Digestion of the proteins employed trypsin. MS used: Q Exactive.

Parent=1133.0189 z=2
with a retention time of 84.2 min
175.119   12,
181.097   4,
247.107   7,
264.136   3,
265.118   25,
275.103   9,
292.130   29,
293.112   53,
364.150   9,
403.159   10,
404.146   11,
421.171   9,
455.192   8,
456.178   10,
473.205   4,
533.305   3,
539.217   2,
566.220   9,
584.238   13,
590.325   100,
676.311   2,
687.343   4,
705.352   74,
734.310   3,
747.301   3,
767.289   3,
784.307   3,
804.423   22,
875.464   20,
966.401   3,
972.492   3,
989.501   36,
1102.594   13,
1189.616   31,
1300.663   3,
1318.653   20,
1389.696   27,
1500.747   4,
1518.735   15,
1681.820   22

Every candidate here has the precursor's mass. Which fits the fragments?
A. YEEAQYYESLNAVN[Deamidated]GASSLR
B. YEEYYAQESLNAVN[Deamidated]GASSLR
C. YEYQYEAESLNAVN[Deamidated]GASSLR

Answer: C

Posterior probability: 0.99
Ions assigned:
- y1, 175.119
- y5, 533.305
- y6, 590.325
- y7, 705.352
- y8, 804.423
- y9, 875.464
- y10, 989.501
- y11, 1102.594
- y12, 1189.616
- y13, 1318.653
- y14, 1389.696
- y15, 1518.735
- y16, 1681.820
- b2, 293.112
- b3, 456.178
- b4, 584.238
- b5, 747.301
- y7-H2O, 687.343
- y13-H2O, 1300.663
- y15-H2O, 1500.747
- b2-H2O, 275.103
- b4-H2O, 566.220
- a2, 265.118
- int. YQ-CO, 264.136
- int. YQ, 292.130
- int. YEA, 364.150
- int. EYQ-H2O, 403.159
- int. EYQ, 421.171
- int. YQY, 455.192